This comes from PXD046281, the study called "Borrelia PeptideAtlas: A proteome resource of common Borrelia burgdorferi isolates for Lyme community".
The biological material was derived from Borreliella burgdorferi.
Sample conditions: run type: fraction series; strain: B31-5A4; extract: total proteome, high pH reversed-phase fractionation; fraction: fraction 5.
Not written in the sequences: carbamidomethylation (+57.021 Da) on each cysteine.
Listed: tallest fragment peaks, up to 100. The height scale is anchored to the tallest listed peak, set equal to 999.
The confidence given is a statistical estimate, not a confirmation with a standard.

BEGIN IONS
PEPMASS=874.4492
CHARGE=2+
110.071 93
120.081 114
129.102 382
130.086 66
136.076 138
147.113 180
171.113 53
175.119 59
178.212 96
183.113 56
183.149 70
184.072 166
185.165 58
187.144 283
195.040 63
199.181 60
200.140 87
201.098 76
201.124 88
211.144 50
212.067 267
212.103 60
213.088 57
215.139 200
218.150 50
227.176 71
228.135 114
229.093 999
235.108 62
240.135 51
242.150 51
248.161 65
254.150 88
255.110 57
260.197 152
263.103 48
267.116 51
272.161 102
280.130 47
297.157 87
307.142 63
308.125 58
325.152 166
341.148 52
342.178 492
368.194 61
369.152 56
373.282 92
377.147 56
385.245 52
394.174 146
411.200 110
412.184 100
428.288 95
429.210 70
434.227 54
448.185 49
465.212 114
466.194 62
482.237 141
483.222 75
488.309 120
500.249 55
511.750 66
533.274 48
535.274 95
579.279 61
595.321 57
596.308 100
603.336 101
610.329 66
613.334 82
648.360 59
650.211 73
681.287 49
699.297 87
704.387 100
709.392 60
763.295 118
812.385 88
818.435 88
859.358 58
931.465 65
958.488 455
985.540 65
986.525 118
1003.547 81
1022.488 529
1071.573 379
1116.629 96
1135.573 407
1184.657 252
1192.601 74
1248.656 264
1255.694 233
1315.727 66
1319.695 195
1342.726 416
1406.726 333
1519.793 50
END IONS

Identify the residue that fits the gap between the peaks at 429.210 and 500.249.
The residue mass of alanine (A) is 71.037, which matches the gap of 71.039.

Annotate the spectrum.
{"y1-H2O": 129.102, "y1-NH3": 130.086, "y1": 147.113, "internal-LS-H2O": 183.113, "internal-LI-CO": 199.181, "internal-NL-CO": 200.140, "a2": 201.098, "internal-LS": 201.124, "b2-NH3": 212.067, "internal-LI": 227.176, "internal-NL": 228.135, "b2": 229.093, "internal-LSA-H2O": 254.150, "y2": 260.197, "internal-LSA": 272.161, "b3-NH3": 325.152, "b3": 342.178, "y3": 373.282, "internal-LSAL": 385.245, "b4-H2O": 411.200, "b4-NH3": 412.184, "b4": 429.210, "b5-H2O": 482.237, "b5-NH3": 483.222, "y4": 488.309, "b5": 500.249, "y9 2+": 511.750, "b6-H2O": 595.321, "b6-NH3": 596.308, "y5": 603.336, "b6": 613.334, "y6": 704.387, "b7-NH3": 709.392, "y7": 818.435, "y9-CH4SO": 958.488, "y9": 1022.488, "y10-CH4SO": 1071.573, "y10": 1135.573, "y11-CH4SO": 1184.657, "y11": 1248.656, "y12-CH4SO": 1255.694, "y12": 1319.695, "y13-CH4SO": 1342.726, "y13": 1406.726, "y14": 1519.793}

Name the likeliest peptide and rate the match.
NNLSALIM(ox)GNTDDILK, probability 99%

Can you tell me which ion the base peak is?
Assignment for m/z 229.093: b2, i.e. the first 2 residues (NN), charge 1+.

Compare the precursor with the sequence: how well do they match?
Theory gives m/z 874.4484; the error is then +0.9 ppm.

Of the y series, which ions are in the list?
y1, y2, y3, y4, y5, y6, y7, y9, y10, y11, y12, y13 and y14.

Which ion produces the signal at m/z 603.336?
The ion y5 accounts for m/z 603.336: the last 5 residues (DDILK), charge 1+.